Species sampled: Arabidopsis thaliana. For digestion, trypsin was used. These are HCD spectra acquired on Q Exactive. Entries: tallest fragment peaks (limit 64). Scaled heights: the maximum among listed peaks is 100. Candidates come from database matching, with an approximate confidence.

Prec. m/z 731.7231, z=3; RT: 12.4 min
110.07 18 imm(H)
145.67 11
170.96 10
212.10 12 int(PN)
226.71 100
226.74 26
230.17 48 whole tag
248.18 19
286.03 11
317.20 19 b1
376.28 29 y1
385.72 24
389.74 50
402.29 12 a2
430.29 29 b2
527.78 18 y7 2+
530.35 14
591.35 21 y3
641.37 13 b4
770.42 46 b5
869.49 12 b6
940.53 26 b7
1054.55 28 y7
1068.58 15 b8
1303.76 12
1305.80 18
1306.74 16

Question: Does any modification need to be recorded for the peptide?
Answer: Yes, namely a TMT 6/10/11-plex tag on the N-terminus and a TMT 6/10/11-plex tag on K16.

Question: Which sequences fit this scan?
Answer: (tmt)-SIPNEVAQAPDNHTNK(tmt) (prob. 99%)

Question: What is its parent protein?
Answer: (thale cress) hypothetical protein (AT9943_LOCUS19614, A0A7G2FC42), residues 267 to 282 (not unique: other genes encoding it, 1).